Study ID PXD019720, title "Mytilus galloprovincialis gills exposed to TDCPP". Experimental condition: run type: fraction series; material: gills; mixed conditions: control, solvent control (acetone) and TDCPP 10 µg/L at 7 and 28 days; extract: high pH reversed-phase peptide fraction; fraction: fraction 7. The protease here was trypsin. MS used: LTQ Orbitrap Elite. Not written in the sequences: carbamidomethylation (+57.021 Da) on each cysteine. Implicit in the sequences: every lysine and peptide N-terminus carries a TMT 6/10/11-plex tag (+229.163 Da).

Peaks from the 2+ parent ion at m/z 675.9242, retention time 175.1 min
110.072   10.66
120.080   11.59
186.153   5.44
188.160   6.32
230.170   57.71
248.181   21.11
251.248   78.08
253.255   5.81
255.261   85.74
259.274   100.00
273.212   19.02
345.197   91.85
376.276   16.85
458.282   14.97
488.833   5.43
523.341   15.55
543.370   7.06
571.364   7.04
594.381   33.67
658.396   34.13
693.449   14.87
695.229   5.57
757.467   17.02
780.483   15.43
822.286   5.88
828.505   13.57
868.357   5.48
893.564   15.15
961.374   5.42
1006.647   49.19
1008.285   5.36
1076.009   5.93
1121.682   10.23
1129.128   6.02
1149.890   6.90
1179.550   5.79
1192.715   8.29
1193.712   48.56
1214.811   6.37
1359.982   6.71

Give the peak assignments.
y1 +K 376.28
y2 +F 523.34
y3 +A 594.38
y4 +V 693.45
y5 +S 780.48
y6 +L 893.56
y7 +L 1006.65
b1 +N(+0.98) 345.20
b2 +L 458.28
b3 +L 571.36
b4 +S 658.40
b5 +V 757.47
b6 +A 828.51
a3 543.37
imm F 120.08
intact tag 230.17

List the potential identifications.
{"N(+0.98)LLSVAFK": "99%"}

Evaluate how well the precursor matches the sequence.
Computed m/z 675.9235, giving +1.0 ppm error.